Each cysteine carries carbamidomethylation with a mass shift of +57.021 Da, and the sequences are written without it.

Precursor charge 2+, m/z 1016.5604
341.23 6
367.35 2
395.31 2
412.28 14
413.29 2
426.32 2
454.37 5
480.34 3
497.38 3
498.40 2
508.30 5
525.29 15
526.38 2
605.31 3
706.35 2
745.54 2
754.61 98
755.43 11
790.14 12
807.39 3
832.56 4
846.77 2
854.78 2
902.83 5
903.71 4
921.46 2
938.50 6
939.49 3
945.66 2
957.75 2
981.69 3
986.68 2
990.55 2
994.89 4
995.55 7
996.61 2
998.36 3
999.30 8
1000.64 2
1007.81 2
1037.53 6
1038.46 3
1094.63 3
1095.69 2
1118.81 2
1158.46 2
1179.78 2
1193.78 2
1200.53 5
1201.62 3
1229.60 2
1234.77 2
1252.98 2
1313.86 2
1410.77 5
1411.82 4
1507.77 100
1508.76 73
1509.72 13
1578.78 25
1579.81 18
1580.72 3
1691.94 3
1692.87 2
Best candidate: INLIAPPLYVMTTSTLER [secure, 99%]
Monoisotopic mass: 2031.1074 Da | Bonds covered: 8 of 17 | Measured neutral mass: 2031.106 Da
Ion assignments: [(1507.77, "y(13)+"), (754.61, "y(13)++"), (1508.76, "y(13)+ 13C"), (1578.78, "y(14)+"), (1579.81, "y(14)+ 13C"), (525.29, "b(5)+"), (790.14, "y(14)++"), (995.55, "b(9)+"), (341.23, "b(3)+"), (1037.53, "y(9)+"), (938.50, "y(8)+"), (508.30, "b(5)-NH3+"), (454.37, "b(4)+"), (1200.53, "y(10)+"), (832.56, "b(8)+"), (807.39, "y(7)+"), (1201.62, "y(10)+ 13C"), (939.49, "y(8)+ 13C"), (1038.46, "y(9)+ 13C"), (1691.94, "y(15)+"), (497.38, "a(5)+"), (1094.63, "b(10)+"), (1692.87, "y(15)+ 13C"), (996.61, "b(9)+ 13C"), (526.38, "b(5)+ 13C"), (706.35, "y(6)+"), (1095.69, "b(10)+ 13C")]

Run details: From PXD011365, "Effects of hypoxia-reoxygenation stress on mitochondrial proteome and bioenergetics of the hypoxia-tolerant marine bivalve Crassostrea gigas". Material from Magallana gigas was analysed. The sample: material: gill mitochondria; extract: phosphoprotein-enriched mitochondrial proteins. Peptides were generated by digestion with trypsin. Low-resolution MS/MS; allow 0.5 m/z on fragment masses.